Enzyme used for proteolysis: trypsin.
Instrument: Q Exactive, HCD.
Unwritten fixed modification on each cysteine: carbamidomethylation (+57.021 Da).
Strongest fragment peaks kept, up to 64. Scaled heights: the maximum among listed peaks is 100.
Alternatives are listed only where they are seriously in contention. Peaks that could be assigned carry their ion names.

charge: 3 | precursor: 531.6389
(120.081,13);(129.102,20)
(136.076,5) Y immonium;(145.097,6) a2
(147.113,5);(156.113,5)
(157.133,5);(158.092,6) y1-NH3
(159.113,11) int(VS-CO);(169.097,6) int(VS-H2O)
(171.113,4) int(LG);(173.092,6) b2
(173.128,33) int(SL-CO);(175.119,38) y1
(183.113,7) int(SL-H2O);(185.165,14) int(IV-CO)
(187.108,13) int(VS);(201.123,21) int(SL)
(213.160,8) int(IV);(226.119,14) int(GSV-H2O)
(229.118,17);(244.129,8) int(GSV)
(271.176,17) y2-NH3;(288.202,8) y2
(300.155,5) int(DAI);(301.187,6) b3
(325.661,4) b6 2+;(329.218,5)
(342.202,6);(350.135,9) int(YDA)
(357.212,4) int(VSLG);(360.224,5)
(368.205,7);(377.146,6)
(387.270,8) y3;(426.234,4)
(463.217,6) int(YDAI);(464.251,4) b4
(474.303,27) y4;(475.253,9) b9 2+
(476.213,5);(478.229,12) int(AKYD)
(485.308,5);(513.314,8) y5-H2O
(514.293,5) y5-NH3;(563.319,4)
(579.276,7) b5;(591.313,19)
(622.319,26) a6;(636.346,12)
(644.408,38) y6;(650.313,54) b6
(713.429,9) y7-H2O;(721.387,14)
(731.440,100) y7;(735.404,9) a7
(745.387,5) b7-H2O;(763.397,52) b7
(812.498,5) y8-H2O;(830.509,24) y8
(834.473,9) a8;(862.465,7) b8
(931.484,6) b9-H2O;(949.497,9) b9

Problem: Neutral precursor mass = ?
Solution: 1591.895 Da, i.e. (m/z − 1.00728) × 3.

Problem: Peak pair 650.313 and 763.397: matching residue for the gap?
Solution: The match is leucine or isoleucine (L/I): gap 113.084, residue mass 113.084.

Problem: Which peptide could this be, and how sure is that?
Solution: TAKYDAIVSLGSVIR (very high, 99%)

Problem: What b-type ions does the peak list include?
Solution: b2, b3, b4, b5, b6, b7, b8 and b9.